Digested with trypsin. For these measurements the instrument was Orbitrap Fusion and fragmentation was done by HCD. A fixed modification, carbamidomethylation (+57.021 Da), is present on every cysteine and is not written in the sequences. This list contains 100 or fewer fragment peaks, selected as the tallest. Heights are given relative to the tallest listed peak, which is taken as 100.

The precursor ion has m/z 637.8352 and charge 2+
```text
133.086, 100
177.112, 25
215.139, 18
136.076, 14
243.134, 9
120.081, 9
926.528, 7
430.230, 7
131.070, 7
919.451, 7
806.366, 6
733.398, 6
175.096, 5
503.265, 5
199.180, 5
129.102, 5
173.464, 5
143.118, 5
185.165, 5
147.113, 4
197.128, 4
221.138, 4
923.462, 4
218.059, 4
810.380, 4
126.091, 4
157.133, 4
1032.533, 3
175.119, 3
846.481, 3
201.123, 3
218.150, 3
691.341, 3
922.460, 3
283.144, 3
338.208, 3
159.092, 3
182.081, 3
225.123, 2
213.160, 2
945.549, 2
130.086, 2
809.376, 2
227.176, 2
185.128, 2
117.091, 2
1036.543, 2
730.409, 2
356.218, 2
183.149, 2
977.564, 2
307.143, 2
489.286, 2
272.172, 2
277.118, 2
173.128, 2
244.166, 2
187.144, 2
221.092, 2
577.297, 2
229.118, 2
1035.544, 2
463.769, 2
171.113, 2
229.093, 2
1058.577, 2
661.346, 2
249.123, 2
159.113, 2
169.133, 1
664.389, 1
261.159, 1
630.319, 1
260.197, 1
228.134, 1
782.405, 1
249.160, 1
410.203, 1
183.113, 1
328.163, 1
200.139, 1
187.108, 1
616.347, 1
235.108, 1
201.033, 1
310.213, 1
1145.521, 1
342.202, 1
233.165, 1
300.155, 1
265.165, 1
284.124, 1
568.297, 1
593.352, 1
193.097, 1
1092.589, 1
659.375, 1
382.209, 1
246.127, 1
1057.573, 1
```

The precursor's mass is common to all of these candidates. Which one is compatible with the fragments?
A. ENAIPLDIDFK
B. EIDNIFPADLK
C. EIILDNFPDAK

C

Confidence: 99%
Fragment annotation: imm(F) 120.081, y(1)-H2O 129.102, y(1)-NH3 130.086, y(1) 147.113, y(2)-H2O 200.139, y(2)-NH3 201.123, a(2) 215.139, y(2) 218.150, b(2)-H2O 225.123, b(2) 243.134, internal PDA 284.124, b(3)-H2O 338.208, internal ILD 342.202, b(3) 356.218, y(4) 430.230, y(5) 577.297, y(6) 691.341, y(7) 806.366, y(8) 919.451, y(9) 1032.533